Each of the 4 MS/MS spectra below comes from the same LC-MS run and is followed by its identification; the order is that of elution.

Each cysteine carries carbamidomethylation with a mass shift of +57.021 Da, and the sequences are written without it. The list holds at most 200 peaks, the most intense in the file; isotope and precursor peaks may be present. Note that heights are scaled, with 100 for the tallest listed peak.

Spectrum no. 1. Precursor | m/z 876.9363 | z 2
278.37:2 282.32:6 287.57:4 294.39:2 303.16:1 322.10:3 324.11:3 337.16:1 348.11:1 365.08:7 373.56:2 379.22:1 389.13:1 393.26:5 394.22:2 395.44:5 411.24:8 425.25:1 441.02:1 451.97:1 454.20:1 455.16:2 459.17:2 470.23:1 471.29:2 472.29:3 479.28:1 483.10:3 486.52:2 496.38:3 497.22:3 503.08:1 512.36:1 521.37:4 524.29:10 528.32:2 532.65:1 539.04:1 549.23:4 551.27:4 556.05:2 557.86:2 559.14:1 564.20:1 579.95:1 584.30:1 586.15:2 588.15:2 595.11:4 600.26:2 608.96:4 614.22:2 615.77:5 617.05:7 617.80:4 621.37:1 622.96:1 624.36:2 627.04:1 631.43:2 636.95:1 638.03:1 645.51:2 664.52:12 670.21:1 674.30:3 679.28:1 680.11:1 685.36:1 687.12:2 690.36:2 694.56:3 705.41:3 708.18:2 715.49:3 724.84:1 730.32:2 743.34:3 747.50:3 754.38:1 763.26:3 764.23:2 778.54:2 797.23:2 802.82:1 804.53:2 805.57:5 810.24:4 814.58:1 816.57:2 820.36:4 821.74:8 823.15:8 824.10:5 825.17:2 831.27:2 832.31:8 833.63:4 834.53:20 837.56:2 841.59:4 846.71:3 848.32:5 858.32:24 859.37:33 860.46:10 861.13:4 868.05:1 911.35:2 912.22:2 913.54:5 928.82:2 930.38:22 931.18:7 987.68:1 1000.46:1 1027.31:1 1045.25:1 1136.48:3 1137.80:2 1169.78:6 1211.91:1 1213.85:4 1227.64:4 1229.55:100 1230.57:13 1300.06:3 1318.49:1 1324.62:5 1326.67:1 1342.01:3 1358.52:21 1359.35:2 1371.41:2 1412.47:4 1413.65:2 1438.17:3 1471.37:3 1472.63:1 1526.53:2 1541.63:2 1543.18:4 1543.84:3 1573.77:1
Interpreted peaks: 282.32 [b3], 324.11 [y2-NH3], 496.38 [a5], 524.29 [b5], 600.26 [y4-NH3], 930.38 [y7], 931.18 [y7 13C], 1136.48 [b11], 1229.55 [y10], 1230.57 [y10 13C], 1358.52 [y11], 1359.35 [y11 13C]
Match: LPAIEPSDQGQYLCR(+6), 0.99

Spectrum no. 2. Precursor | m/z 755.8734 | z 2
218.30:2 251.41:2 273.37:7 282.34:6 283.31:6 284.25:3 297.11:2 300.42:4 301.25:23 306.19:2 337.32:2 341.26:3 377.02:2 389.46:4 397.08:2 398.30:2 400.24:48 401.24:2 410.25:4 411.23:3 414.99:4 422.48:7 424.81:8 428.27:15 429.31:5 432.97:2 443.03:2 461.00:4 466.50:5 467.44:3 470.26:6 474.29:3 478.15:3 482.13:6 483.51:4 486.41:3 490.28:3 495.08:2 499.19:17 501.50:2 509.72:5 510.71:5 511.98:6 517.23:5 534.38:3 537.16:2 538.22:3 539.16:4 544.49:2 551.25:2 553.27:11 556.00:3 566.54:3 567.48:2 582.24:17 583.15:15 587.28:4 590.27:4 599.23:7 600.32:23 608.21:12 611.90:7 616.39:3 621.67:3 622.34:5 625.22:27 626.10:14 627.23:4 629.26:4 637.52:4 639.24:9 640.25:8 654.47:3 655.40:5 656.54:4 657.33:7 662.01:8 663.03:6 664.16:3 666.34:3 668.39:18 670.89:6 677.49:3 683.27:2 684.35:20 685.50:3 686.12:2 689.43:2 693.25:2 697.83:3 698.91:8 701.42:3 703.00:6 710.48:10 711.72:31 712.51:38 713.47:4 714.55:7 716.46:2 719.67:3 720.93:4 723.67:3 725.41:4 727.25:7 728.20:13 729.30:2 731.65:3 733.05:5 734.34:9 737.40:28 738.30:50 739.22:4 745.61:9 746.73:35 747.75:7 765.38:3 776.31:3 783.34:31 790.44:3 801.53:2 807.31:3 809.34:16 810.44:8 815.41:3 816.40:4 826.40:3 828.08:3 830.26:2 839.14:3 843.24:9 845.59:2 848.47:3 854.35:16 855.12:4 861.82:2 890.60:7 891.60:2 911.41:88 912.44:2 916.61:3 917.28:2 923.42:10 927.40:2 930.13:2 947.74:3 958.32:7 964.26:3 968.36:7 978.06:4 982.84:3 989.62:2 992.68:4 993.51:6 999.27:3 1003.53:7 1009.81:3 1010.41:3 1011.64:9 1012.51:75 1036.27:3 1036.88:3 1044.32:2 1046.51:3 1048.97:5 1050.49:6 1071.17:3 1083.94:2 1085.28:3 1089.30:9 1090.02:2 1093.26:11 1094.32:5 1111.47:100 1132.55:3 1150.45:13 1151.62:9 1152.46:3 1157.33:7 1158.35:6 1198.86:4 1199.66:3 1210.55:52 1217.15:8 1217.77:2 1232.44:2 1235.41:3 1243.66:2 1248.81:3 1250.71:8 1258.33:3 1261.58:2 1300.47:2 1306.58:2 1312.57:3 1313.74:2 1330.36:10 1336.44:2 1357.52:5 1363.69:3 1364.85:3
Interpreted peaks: 301.25 [b2], 400.24 [b3], 401.24 [b3 13C], 499.19 [b4], 553.27 [y4], 582.24 [b5-H2O], 600.32 [b5], 639.24 [b6-H2O], 657.33 [b6], 668.39 [y5], 710.48 [b7-H2O], 728.20 [b7], 729.30 [b7 13C], 746.73 [prec-H2O²⁺], 783.34 [y6], 843.24 [b8], 854.35 [y7], 911.41 [y8], 912.44 [y8 13C], 958.32 [b9], 1012.51 [y9], 1089.30 [b10], 1111.47 [y10], 1210.55 [y11], 1312.57 [b12-H2O], 1313.74 [b12-H2O 13C], 1330.36 [b12]
Match: NWVVTGADDMQIR(+6), 0.99

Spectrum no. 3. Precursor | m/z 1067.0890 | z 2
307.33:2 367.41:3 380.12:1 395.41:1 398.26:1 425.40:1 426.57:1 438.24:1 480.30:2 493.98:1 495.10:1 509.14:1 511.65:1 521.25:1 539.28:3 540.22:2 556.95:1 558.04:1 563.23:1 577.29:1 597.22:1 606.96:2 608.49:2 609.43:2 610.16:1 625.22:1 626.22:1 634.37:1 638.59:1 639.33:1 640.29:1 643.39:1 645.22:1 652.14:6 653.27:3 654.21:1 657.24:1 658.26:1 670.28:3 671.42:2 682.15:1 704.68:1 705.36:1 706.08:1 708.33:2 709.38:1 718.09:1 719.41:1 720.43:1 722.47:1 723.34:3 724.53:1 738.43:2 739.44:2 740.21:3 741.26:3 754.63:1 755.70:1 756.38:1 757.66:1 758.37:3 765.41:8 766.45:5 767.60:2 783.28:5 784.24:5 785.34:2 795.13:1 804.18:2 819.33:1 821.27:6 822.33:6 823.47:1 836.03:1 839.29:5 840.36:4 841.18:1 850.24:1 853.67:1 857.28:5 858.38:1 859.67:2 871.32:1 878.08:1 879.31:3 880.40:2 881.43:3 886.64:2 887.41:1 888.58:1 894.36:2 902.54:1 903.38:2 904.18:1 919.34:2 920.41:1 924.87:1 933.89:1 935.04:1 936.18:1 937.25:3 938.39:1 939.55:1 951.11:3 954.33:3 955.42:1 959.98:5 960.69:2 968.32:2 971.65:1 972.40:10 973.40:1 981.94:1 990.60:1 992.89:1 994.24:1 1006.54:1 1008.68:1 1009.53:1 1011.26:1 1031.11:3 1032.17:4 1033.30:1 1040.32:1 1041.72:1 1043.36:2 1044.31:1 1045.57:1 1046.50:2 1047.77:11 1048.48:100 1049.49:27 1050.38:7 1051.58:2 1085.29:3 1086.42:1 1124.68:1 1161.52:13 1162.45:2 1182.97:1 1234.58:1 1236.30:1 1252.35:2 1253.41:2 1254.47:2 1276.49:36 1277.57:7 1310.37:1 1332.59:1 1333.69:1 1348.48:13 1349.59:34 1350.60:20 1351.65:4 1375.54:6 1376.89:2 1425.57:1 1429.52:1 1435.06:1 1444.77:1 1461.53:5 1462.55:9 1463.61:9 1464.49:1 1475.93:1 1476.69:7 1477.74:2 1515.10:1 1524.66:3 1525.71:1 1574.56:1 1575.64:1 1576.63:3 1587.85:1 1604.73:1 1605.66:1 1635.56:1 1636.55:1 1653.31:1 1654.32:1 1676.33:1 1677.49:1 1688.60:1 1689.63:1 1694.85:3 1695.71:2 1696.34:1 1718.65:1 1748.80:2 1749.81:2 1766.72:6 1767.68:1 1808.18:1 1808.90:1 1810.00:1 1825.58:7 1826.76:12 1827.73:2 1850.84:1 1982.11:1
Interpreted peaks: 609.43 [y5], 708.33 [y6], 709.38 [y6 13C], 740.21 [b7-H2O], 741.26 [b7-NH3], 758.37 [b7], 822.33 [y7], 823.47 [y7 13C], 839.29 [b8-H2O], 857.28 [b8], 858.38 [b8 13C], 954.33 [b9-H2O], 955.42 [b9-H2O 13C], 959.98 [y17²⁺], 972.40 [b9], 973.40 [b9 13C], 1048.48 [y9], 1049.49 [y9 13C], 1085.29 [b10], 1086.42 [b10 13C], 1161.52 [y10], 1162.45 [y10 13C], 1276.49 [y11], 1277.57 [y11 13C], 1375.54 [y12], 1476.69 [y13], 1477.74 [y13 13C], 1524.66 [b14], 1525.71 [b14 13C], 1748.80 [b16-H2O], 1749.81 [b16-H2O 13C], 1766.72 [b16], 1767.68 [b16 13C]
Match: TILSNQTVDIPENVEITLK(+6), 0.99

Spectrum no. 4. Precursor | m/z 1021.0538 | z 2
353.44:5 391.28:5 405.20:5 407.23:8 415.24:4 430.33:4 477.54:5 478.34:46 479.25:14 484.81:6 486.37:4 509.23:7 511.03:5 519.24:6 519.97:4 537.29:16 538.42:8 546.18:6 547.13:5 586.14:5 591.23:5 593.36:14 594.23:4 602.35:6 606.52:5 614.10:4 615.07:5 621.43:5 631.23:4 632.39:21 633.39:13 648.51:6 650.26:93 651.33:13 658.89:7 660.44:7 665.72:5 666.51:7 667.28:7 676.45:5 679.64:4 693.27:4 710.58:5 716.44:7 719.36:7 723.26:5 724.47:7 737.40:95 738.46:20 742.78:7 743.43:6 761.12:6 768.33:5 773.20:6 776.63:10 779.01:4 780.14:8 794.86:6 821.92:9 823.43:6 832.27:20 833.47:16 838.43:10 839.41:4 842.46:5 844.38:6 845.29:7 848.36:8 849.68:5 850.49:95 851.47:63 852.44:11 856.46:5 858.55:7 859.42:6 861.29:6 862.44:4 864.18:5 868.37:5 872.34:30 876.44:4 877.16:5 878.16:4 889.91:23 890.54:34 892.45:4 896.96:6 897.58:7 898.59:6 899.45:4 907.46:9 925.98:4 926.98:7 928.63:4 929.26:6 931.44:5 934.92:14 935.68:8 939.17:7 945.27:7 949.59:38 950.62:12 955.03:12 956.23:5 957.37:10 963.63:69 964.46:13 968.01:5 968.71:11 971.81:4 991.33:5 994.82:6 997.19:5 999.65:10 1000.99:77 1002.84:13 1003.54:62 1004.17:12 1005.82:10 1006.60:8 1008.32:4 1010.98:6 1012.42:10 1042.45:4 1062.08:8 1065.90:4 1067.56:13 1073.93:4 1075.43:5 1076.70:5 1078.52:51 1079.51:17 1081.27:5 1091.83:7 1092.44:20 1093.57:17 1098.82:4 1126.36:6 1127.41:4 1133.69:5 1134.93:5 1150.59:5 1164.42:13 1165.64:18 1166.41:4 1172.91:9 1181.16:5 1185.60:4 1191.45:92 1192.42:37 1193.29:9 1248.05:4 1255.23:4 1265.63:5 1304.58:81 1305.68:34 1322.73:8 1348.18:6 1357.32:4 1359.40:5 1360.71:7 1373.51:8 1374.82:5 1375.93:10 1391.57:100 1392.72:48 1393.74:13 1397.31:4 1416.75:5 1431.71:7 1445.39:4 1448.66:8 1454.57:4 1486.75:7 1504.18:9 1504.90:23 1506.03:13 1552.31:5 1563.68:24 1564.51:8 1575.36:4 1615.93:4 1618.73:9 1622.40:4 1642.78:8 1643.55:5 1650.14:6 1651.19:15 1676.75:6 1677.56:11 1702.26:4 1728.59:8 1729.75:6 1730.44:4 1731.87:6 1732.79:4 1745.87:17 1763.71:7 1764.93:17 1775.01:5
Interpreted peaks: 391.28 [y3], 478.34 [y4], 479.25 [y4 13C], 509.23 [a5], 519.24 [b5-H2O], 537.29 [b5], 593.36 [y5], 594.23 [y5 13C], 632.39 [b6-H2O or y6-H2O], 650.26 [y6 or b6], 737.40 [y7 or b7], 832.27 [b8-H2O], 850.49 [y8 or b8], 934.92 [y17²⁺], 949.59 [y9], 950.62 [y9 13C], 963.63 [y18²⁺ or b9], 1078.52 [y10], 1079.51 [y10 13C], 1092.44 [b10], 1093.57 [b10 13C], 1191.45 [y11 or b11], 1304.58 [y12 or b12], 1391.57 [y13], 1392.72 [y13 13C], 1431.71 [b14-NH3], 1448.66 [b14], 1486.75 [y14-H2O], 1504.90 [y14], 1506.03 [y14 13C], 1563.68 [b15], 1564.51 [b15 13C], 1731.87 [y16], 1732.79 [y16 13C], 1745.87 [b17-H2O], 1763.71 [b17]
Match: DGHNLISLLEVLSGDSLPR(+6), 0.99

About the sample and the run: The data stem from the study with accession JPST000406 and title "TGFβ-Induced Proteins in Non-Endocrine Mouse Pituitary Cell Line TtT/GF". The sample was obtained from Mus musculus. Proteolysis: trypsin. Spectra from LTQ Orbitrap. Low-resolution MS/MS; allow 0.5 m/z on fragment masses.